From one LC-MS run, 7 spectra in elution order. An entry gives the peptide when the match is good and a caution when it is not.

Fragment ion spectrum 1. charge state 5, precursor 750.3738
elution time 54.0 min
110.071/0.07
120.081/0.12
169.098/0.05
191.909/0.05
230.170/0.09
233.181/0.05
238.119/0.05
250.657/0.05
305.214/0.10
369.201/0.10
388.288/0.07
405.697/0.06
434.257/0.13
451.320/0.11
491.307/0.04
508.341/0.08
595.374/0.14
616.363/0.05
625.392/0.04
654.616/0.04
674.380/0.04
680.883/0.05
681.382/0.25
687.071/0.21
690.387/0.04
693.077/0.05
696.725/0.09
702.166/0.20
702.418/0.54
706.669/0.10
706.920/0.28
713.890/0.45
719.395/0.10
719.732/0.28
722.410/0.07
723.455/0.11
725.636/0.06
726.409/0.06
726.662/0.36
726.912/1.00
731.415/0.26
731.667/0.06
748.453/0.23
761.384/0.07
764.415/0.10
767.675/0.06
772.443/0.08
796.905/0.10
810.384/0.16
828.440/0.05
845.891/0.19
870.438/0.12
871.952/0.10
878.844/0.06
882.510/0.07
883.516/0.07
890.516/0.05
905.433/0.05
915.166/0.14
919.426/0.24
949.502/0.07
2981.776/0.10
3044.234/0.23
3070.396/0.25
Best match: [+304.2071]-SLEPS[+79.9663]ENVHGAGGAFPASQTPSK[+304.2071]PASADGHR
Reliability: 50%
Alternative assignments: [+304.2071]-S[+79.9663]LEPSENVHGAGGAFPASQTPSK[+304.2071]PASADGHR, 35%
Same sequence; the site is what is uncertain.
Measured neutral mass: 3746.833 Da
Ions assigned (best match):
110.071/0.07 = H immonium
120.081/0.12 = F immonium
169.098/0.05 = unassigned
191.909/0.05 = unassigned
230.170/0.09 = unassigned
233.181/0.05 = unassigned
238.119/0.05 = unassigned
250.657/0.05 = unassigned
305.214/0.10 = tag ion
369.201/0.10 = y3
388.288/0.07 = unassigned
405.697/0.06 = y8^2+
434.257/0.13 = unassigned
451.320/0.11 = unassigned
491.307/0.04 = unassigned
508.341/0.08 = unassigned
595.374/0.14 = unassigned
616.363/0.05 = b3-H2O
625.392/0.04 = unassigned
654.616/0.04 = unassigned
674.380/0.04 = unassigned
680.883/0.05 = unassigned
681.382/0.25 = unassigned
687.071/0.21 = unassigned
690.387/0.04 = unassigned
693.077/0.05 = unassigned
696.725/0.09 = unassigned
702.166/0.20 = unassigned
702.418/0.54 = unassigned
706.669/0.10 = unassigned
706.920/0.28 = unassigned
713.890/0.45 = y11^2+
719.395/0.10 = unassigned
719.732/0.28 = unassigned
722.410/0.07 = unassigned
723.455/0.11 = unassigned
725.636/0.06 = unassigned
726.409/0.06 = unassigned
726.662/0.36 = unassigned
726.912/1.00 = unassigned
731.415/0.26 = unassigned
731.667/0.06 = unassigned
748.453/0.23 = unassigned
761.384/0.07 = b13-H3PO4^2+
764.415/0.10 = y12^2+
767.675/0.06 = unassigned
772.443/0.08 = unassigned
796.905/0.10 = b14-H3PO4^2+
810.384/0.16 = y8
828.440/0.05 = y13^2+
845.891/0.19 = b14^2+
870.438/0.12 = b15-H3PO4^2+
871.952/0.10 = y14^2+
878.844/0.06 = unassigned
882.510/0.07 = unassigned
883.516/0.07 = unassigned
890.516/0.05 = unassigned
905.433/0.05 = unassigned
915.166/0.14 = unassigned
919.426/0.24 = b15^2+
949.502/0.07 = unassigned
2981.776/0.10 = unassigned
3044.234/0.23 = unassigned
3070.396/0.25 = unassigned

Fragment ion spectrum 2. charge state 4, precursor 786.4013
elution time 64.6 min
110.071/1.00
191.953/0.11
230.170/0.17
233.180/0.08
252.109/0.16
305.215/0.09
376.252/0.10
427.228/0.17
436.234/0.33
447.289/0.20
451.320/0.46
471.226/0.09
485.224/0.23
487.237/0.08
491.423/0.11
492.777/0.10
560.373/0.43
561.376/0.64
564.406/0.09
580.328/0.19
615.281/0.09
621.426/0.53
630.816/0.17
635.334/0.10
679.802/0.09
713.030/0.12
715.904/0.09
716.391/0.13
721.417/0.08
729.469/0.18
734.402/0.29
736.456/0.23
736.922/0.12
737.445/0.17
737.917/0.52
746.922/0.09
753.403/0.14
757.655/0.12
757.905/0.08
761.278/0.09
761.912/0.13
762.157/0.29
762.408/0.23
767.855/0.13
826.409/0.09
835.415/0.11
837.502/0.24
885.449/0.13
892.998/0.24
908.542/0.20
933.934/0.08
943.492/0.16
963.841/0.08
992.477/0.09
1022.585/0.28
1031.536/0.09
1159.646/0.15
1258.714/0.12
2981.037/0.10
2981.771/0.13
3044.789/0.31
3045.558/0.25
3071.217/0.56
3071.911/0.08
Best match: [+304.2071]-S[+79.9663]SSSVHLM[+15.9949]EPQTTVVHNATDGIK[+304.2071]
Reliability: 35%
Alternative assignments: [+304.2071]-SSSS[+79.9663]VHLM[+15.9949]EPQTTVVHNATDGIK[+304.2071], 25%; [+304.2071]-SSS[+79.9663]SVHLM[+15.9949]EPQTTVVHNATDGIK[+304.2071], 20%; [+304.2071]-SS[+79.9663]SSVHLM[+15.9949]EPQTTVVHNATDGIK[+304.2071], 15%
Same sequence; the site is what is uncertain.
Measured neutral mass: 3141.576 Da
Ions assigned (best match):
110.071/1.00 = H immonium
191.953/0.11 = unassigned
230.170/0.17 = unassigned
233.180/0.08 = unassigned
252.109/0.16 = HN internal
305.215/0.09 = tag ion
376.252/0.10 = unassigned
427.228/0.17 = unassigned
436.234/0.33 = b6-H3PO4^2+
447.289/0.20 = unassigned
451.320/0.46 = y1
471.226/0.09 = unassigned
485.224/0.23 = b6^2+
487.237/0.08 = unassigned
491.423/0.11 = unassigned
492.777/0.10 = b7-H3PO4^2+
560.373/0.43 = unassigned
561.376/0.64 = unassigned
564.406/0.09 = y2
580.328/0.19 = y8^2+
615.281/0.09 = b8^2+
621.426/0.53 = y3
630.816/0.17 = b9-H3PO4^2+
635.334/0.10 = b4-H3PO4
679.802/0.09 = b9^2+
713.030/0.12 = unassigned
715.904/0.09 = unassigned
716.391/0.13 = unassigned
721.417/0.08 = unassigned
729.469/0.18 = unassigned
734.402/0.29 = b5-H3PO4
736.456/0.23 = y4
736.922/0.12 = unassigned
737.445/0.17 = unassigned
737.917/0.52 = unassigned
746.922/0.09 = unassigned
753.403/0.14 = unassigned
757.655/0.12 = unassigned
757.905/0.08 = unassigned
761.278/0.09 = unassigned
761.912/0.13 = precursor-H3PO4^4+
762.157/0.29 = precursor-H3PO4^4+ iso1
762.408/0.23 = precursor-H3PO4^4+ iso2
767.855/0.13 = unassigned
826.409/0.09 = unassigned
835.415/0.11 = unassigned
837.502/0.24 = y5
885.449/0.13 = unassigned
892.998/0.24 = y14^2+
908.542/0.20 = y6
933.934/0.08 = b14-H2O^2+
943.492/0.16 = b15-H3PO4^2+
963.841/0.08 = unassigned
992.477/0.09 = b15^2+
1022.585/0.28 = y7
1031.536/0.09 = unassigned
1159.646/0.15 = y8
1258.714/0.12 = y9
2981.037/0.10 = unassigned
2981.771/0.13 = unassigned
3044.789/0.31 = unassigned
3045.558/0.25 = unassigned
3071.217/0.56 = unassigned
3071.911/0.08 = unassigned

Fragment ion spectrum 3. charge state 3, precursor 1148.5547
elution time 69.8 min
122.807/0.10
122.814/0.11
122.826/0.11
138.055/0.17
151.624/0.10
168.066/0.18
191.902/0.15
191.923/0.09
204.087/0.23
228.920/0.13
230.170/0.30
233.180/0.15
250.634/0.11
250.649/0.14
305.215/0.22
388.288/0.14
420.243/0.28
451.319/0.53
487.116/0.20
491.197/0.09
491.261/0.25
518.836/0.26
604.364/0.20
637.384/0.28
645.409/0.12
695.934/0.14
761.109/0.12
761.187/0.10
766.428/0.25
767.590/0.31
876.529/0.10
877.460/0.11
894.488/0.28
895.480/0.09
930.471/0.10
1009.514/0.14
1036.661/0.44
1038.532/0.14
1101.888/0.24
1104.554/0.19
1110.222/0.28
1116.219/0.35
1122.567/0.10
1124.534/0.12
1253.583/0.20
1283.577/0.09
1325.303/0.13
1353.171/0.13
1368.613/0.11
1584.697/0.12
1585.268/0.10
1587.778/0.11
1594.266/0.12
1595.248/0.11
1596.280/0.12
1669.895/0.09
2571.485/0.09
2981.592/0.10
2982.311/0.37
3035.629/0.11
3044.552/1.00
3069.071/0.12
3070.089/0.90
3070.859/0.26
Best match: [+304.2071]-NLAK[+304.2071]PGVTS[+79.9663]TSDSEDEDDQEGEK[+304.2071]
Reliability: 30%
Alternative assignments: [+304.2071]-NLAK[+304.2071]PGVTSTS[+79.9663]DSEDEDDQEGEK[+304.2071], 20%; [+304.2071]-NLAK[+304.2071]PGVT[+79.9663]STSDSEDEDDQEGEK[+304.2071], 20%; [+304.2071]-NLAK[+304.2071]PGVTST[+79.9663]SDSEDEDDQEGEK[+304.2071], 10%
Same sequence; the site is what is uncertain.
Measured neutral mass: 3442.642 Da
Ions assigned (best match):
122.807/0.10 = unassigned
122.814/0.11 = unassigned
122.826/0.11 = unassigned
138.055/0.17 = unassigned
151.624/0.10 = unassigned
168.066/0.18 = unassigned
191.902/0.15 = unassigned
191.923/0.09 = unassigned
204.087/0.23 = unassigned
228.920/0.13 = unassigned
230.170/0.30 = unassigned
233.180/0.15 = unassigned
250.634/0.11 = unassigned
250.649/0.14 = unassigned
305.215/0.22 = tag ion
388.288/0.14 = unassigned
420.243/0.28 = unassigned
451.319/0.53 = y1
487.116/0.20 = unassigned
491.197/0.09 = unassigned
491.261/0.25 = unassigned
518.836/0.26 = unassigned
604.364/0.20 = unassigned
637.384/0.28 = y3
645.409/0.12 = unassigned
695.934/0.14 = unassigned
761.109/0.12 = unassigned
761.187/0.10 = unassigned
766.428/0.25 = y4
767.590/0.31 = unassigned
876.529/0.10 = unassigned
877.460/0.11 = y5-NH3
894.488/0.28 = y5
895.480/0.09 = unassigned
930.471/0.10 = unassigned
1009.514/0.14 = y6
1036.661/0.44 = unassigned
1038.532/0.14 = b14^2+
1101.888/0.24 = unassigned
1104.554/0.19 = unassigned
1110.222/0.28 = unassigned
1116.219/0.35 = unassigned
1122.567/0.10 = unassigned
1124.534/0.12 = y7
1253.583/0.20 = y8
1283.577/0.09 = unassigned
1325.303/0.13 = unassigned
1353.171/0.13 = unassigned
1368.613/0.11 = y9
1584.697/0.12 = y11
1585.268/0.10 = unassigned
1587.778/0.11 = unassigned
1594.266/0.12 = unassigned
1595.248/0.11 = unassigned
1596.280/0.12 = unassigned
1669.895/0.09 = unassigned
2571.485/0.09 = unassigned
2981.592/0.10 = unassigned
2982.311/0.37 = unassigned
3035.629/0.11 = unassigned
3044.552/1.00 = unassigned
3069.071/0.12 = unassigned
3070.089/0.90 = unassigned
3070.859/0.26 = unassigned

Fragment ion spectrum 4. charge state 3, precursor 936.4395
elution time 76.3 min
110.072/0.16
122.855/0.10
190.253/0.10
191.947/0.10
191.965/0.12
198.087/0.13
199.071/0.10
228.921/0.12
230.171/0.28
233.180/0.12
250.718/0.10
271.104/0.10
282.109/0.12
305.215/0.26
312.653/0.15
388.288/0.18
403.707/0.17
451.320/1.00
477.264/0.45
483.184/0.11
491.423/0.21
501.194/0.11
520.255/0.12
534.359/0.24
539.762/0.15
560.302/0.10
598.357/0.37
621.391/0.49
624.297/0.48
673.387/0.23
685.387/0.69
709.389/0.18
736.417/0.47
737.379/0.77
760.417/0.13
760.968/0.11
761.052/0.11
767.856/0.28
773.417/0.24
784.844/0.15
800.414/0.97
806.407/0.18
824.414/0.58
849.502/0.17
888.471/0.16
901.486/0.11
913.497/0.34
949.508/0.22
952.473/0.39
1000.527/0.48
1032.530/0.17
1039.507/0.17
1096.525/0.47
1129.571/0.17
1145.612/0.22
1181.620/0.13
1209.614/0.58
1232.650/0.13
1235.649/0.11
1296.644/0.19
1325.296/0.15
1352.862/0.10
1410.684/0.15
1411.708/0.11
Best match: [+304.2071]-GDM[+15.9949]ISQSGLSNS[+79.9663]TESLDSM[+15.9949]K[+304.2071]
Reliability: 65%
Alternative assignments: [+304.2071]-GDM[+15.9949]ISQSGLSNST[+79.9663]ESLDSM[+15.9949]K[+304.2071], 30%
Same sequence; the site is what is uncertain.
Measured neutral mass: 2806.297 Da
Ions assigned (best match):
110.072/0.16 = unassigned
122.855/0.10 = unassigned
190.253/0.10 = unassigned
191.947/0.10 = unassigned
191.965/0.12 = unassigned
198.087/0.13 = unassigned
199.071/0.10 = unassigned
228.921/0.12 = unassigned
230.171/0.28 = unassigned
233.180/0.12 = unassigned
250.718/0.10 = unassigned
271.104/0.10 = unassigned
282.109/0.12 = unassigned
305.215/0.26 = tag ion
312.653/0.15 = unassigned
388.288/0.18 = unassigned
403.707/0.17 = unassigned
451.320/1.00 = y1
477.264/0.45 = b2
483.184/0.11 = unassigned
491.423/0.21 = unassigned
501.194/0.11 = unassigned
520.255/0.12 = unassigned
534.359/0.24 = y2-CH4SO
539.762/0.15 = unassigned
560.302/0.10 = b3-CH4SO
598.357/0.37 = y2
621.391/0.49 = y3-CH4SO
624.297/0.48 = b3
673.387/0.23 = b4-CH4SO
685.387/0.69 = y3
709.389/0.18 = a4
736.417/0.47 = y4-CH4SO
737.379/0.77 = b4
760.417/0.13 = b5-CH4SO
760.968/0.11 = unassigned
761.052/0.11 = unassigned
767.856/0.28 = unassigned
773.417/0.24 = unassigned
784.844/0.15 = unassigned
800.414/0.97 = y4
806.407/0.18 = b5-H2O
824.414/0.58 = b5
849.502/0.17 = y5-CH4SO
888.471/0.16 = b6-CH4SO
901.486/0.11 = unassigned
913.497/0.34 = y5
949.508/0.22 = unassigned
952.473/0.39 = b6
1000.527/0.48 = y6
1032.530/0.17 = b8-CH4SO
1039.507/0.17 = b7
1096.525/0.47 = b8
1129.571/0.17 = y7
1145.612/0.22 = b9-CH4SO
1181.620/0.13 = a9
1209.614/0.58 = b9
1232.650/0.13 = b10-CH4SO
1235.649/0.11 = unassigned
1296.644/0.19 = b10
1325.296/0.15 = unassigned
1352.862/0.10 = unassigned
1410.684/0.15 = b11
1411.708/0.11 = unassigned

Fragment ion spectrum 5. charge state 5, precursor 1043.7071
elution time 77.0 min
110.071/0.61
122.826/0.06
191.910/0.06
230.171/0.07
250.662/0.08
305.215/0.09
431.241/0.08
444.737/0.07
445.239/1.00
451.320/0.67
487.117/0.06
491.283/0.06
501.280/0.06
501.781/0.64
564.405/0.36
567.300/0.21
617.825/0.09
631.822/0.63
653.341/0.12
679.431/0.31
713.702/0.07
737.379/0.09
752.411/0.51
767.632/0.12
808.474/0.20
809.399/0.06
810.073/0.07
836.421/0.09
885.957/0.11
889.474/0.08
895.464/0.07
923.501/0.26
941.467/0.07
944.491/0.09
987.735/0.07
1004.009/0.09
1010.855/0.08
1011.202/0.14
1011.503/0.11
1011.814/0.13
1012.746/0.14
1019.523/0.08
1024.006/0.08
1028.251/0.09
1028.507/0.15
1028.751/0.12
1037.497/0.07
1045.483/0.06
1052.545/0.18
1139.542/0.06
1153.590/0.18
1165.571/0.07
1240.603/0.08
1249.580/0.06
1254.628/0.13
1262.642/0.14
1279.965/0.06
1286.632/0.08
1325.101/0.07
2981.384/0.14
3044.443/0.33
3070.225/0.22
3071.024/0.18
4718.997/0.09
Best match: [+304.2071]-SSSSVHLMEPQT[+79.9663]TVVH[+15.9949]NATDGIK[+304.2071]GSTESC[+57.0215]NTTTEDEDLK[+304.2071]
Reliability: 90%
Chemical formula: C194[13C]21H353N52[15N]6O84PS2 | Calculated mass: 5213.4839 Da | Share of listed intensity explained: 61% | Measured neutral mass: 5213.499 Da | Order not fixed by the main ion series: S1-S4, P10-T31
Ions assigned:
110.071/0.61 = H immonium
122.826/0.06 = unassigned
191.910/0.06 = unassigned
230.171/0.07 = unassigned
250.662/0.08 = unassigned
305.215/0.09 = tag ion
431.241/0.08 = unassigned
444.737/0.07 = unassigned
445.239/1.00 = b6^2+
451.320/0.67 = y1
487.117/0.06 = unassigned
491.283/0.06 = unassigned
501.280/0.06 = unassigned
501.781/0.64 = b7^2+
564.405/0.36 = y2
567.300/0.21 = b8^2+
617.825/0.09 = unassigned
631.822/0.63 = b9^2+
653.341/0.12 = b4
679.431/0.31 = y3
713.702/0.07 = unassigned
737.379/0.09 = unassigned
752.411/0.51 = b5
767.632/0.12 = unassigned
808.474/0.20 = y4
809.399/0.06 = unassigned
810.073/0.07 = unassigned
836.421/0.09 = b13-H3PO4^2+
885.957/0.11 = b14-H3PO4^2+
889.474/0.08 = b6
895.464/0.07 = unassigned
923.501/0.26 = y5
941.467/0.07 = unassigned
944.491/0.09 = unassigned
987.735/0.07 = unassigned
1004.009/0.09 = unassigned
1010.855/0.08 = unassigned
1011.202/0.14 = unassigned
1011.503/0.11 = unassigned
1011.814/0.13 = unassigned
1012.746/0.14 = unassigned
1019.523/0.08 = unassigned
1024.006/0.08 = unassigned
1028.251/0.09 = unassigned
1028.507/0.15 = unassigned
1028.751/0.12 = unassigned
1037.497/0.07 = unassigned
1045.483/0.06 = unassigned
1052.545/0.18 = y6
1139.542/0.06 = unassigned
1153.590/0.18 = y7
1165.571/0.07 = unassigned
1240.603/0.08 = unassigned
1249.580/0.06 = unassigned
1254.628/0.13 = y8
1262.642/0.14 = b9
1279.965/0.06 = unassigned
1286.632/0.08 = unassigned
1325.101/0.07 = unassigned
2981.384/0.14 = unassigned
3044.443/0.33 = unassigned
3070.225/0.22 = unassigned
3071.024/0.18 = unassigned
4718.997/0.09 = unassigned

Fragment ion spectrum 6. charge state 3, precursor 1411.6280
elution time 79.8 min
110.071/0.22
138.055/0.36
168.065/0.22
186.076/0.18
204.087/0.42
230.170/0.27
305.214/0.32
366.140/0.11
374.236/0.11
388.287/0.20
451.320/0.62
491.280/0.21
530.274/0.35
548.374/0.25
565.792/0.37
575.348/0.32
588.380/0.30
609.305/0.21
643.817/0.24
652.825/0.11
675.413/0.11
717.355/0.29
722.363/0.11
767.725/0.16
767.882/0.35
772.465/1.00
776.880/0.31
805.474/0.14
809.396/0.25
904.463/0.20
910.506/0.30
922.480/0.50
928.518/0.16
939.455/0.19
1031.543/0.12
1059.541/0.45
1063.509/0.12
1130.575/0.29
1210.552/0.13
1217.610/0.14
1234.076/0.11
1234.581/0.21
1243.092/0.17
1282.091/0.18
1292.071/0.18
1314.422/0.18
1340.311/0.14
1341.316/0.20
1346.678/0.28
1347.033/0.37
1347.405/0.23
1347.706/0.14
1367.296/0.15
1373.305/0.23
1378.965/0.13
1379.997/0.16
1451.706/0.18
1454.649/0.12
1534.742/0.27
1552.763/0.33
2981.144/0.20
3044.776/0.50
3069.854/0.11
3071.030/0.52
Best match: [+304.2071]-GEGSSSLHASSFTPGTSPTSVSSLDEDS[+79.9663]DSS[+79.9663]PSHK[+304.2071]
Reliability: 65%
Alternative assignments: [+304.2071]-GEGSSSLHASSFTPGTS[+79.9663]PTSVSSLDEDSDSS[+79.9663]PSHK[+304.2071], 10%; [+304.2071]-GEGSSSLHASSFTPGTSPTSVSSLDEDS[+79.9663]DS[+79.9663]SPSHK[+304.2071], 5%
Same sequence; the site is what is uncertain.
Measured neutral mass: 4231.862 Da
Ions assigned (best match):
110.071/0.22 = H immonium
138.055/0.36 = unassigned
168.065/0.22 = unassigned
186.076/0.18 = unassigned
204.087/0.42 = unassigned
230.170/0.27 = unassigned
305.214/0.32 = tag ion
366.140/0.11 = unassigned
374.236/0.11 = unassigned
388.287/0.20 = unassigned
451.320/0.62 = y1
491.280/0.21 = b2
530.274/0.35 = b8^2+
548.374/0.25 = unassigned
565.792/0.37 = b9^2+
575.348/0.32 = unassigned
588.380/0.30 = y2
609.305/0.21 = b10^2+
643.817/0.24 = b11-H2O^2+
652.825/0.11 = b11^2+
675.413/0.11 = y3
717.355/0.29 = b12-H2O^2+
722.363/0.11 = b5
767.725/0.16 = unassigned
767.882/0.35 = b13-H2O^2+
772.465/1.00 = y4
776.880/0.31 = b13^2+
805.474/0.14 = unassigned
809.396/0.25 = b6
904.463/0.20 = b7-H2O
910.506/0.30 = unassigned
922.480/0.50 = b7
928.518/0.16 = y6-H3PO4
939.455/0.19 = y5
1031.543/0.12 = a8
1059.541/0.45 = b8
1063.509/0.12 = unassigned
1130.575/0.29 = b9
1210.552/0.13 = y8-H3PO4
1217.610/0.14 = b10
1234.076/0.11 = unassigned
1234.581/0.21 = unassigned
1243.092/0.17 = unassigned
1282.091/0.18 = unassigned
1292.071/0.18 = y22-H3PO4^2+
1314.422/0.18 = unassigned
1340.311/0.14 = unassigned
1341.316/0.20 = unassigned
1346.678/0.28 = unassigned
1347.033/0.37 = unassigned
1347.405/0.23 = unassigned
1347.706/0.14 = unassigned
1367.296/0.15 = unassigned
1373.305/0.23 = unassigned
1378.965/0.13 = precursor-H3PO4^3+
1379.997/0.16 = unassigned
1451.706/0.18 = b12
1454.649/0.12 = unassigned
1534.742/0.27 = b13-H2O
1552.763/0.33 = b13
2981.144/0.20 = unassigned
3044.776/0.50 = unassigned
3069.854/0.11 = unassigned
3071.030/0.52 = unassigned

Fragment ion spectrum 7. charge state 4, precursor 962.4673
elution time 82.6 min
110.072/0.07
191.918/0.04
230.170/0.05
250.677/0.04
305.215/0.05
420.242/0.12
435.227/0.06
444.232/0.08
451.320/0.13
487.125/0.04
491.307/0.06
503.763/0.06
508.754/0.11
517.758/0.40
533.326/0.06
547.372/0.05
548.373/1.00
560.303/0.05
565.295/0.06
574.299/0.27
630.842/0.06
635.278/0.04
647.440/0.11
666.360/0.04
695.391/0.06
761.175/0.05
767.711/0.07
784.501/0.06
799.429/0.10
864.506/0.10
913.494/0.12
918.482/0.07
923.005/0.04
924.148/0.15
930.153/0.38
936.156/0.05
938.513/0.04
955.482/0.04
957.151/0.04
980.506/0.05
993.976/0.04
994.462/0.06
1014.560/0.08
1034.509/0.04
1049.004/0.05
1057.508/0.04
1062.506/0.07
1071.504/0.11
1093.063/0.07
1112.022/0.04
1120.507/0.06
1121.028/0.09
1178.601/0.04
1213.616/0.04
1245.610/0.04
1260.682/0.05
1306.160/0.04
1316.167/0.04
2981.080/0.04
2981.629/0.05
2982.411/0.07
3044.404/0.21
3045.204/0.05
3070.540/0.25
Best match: [+304.2071]-STHSSTELLASM[+15.9949]GSVDET[+79.9663]K[+304.2071]ENGSVEDK[+304.2071]
Reliability: 60%
Alternative assignments: [+304.2071]-STHSSTELLASM[+15.9949]GS[+79.9663]VDETK[+304.2071]ENGSVEDK[+304.2071], 10%; [+304.2071]-STHSSTELLAS[+79.9663]M[+15.9949]GSVDETK[+304.2071]ENGSVEDK[+304.2071], 10%; [+304.2071]-STHSSTELLASM[+15.9949]GSVDETK[+304.2071]ENGS[+79.9663]VEDK[+304.2071], 5%
Same sequence; the site is what is uncertain.
Measured neutral mass: 3845.840 Da
Ions assigned (best match):
110.072/0.07 = H immonium
191.918/0.04 = unassigned
230.170/0.05 = unassigned
250.677/0.04 = unassigned
305.215/0.05 = tag ion
420.242/0.12 = unassigned
435.227/0.06 = unassigned
444.232/0.08 = b6-H2O^2+
451.320/0.13 = y1
487.125/0.04 = unassigned
491.307/0.06 = unassigned
503.763/0.06 = unassigned
508.754/0.11 = b7-H2O^2+
517.758/0.40 = b7^2+
533.326/0.06 = unassigned
547.372/0.05 = unassigned
548.373/1.00 = unassigned
560.303/0.05 = unassigned
565.295/0.06 = b8-H2O^2+
574.299/0.27 = b8^2+
630.842/0.06 = b9^2+
635.278/0.04 = unassigned
647.440/0.11 = unassigned
666.360/0.04 = b10^2+
695.391/0.06 = y3
761.175/0.05 = unassigned
767.711/0.07 = unassigned
784.501/0.06 = unassigned
799.429/0.10 = unassigned
864.506/0.10 = unassigned
913.494/0.12 = y11-H3PO4^2+
918.482/0.07 = unassigned
923.005/0.04 = unassigned
924.148/0.15 = unassigned
930.153/0.38 = unassigned
936.156/0.05 = unassigned
938.513/0.04 = y6
955.482/0.04 = unassigned
957.151/0.04 = unassigned
980.506/0.05 = unassigned
993.976/0.04 = unassigned
994.462/0.06 = unassigned
1014.560/0.08 = unassigned
1034.509/0.04 = b7
1049.004/0.05 = unassigned
1057.508/0.04 = unassigned
1062.506/0.07 = unassigned
1071.504/0.11 = unassigned
1093.063/0.07 = unassigned
1112.022/0.04 = unassigned
1120.507/0.06 = unassigned
1121.028/0.09 = unassigned
1178.601/0.04 = unassigned
1213.616/0.04 = unassigned
1245.610/0.04 = unassigned
1260.682/0.05 = b9
1306.160/0.04 = unassigned
1316.167/0.04 = unassigned
2981.080/0.04 = unassigned
2981.629/0.05 = unassigned
2982.411/0.07 = unassigned
3044.404/0.21 = unassigned
3045.204/0.05 = unassigned
3070.540/0.25 = unassigned

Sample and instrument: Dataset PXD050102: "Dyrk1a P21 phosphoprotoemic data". The sample was prepared from Mus musculus. The sample: material: whole brain; time: postnatal day 21; extract: phosphopeptide immunoaffinity enrichment. Protein cleavage by trypsin. Mass spectrometer Orbitrap Fusion, fragmentation HCD.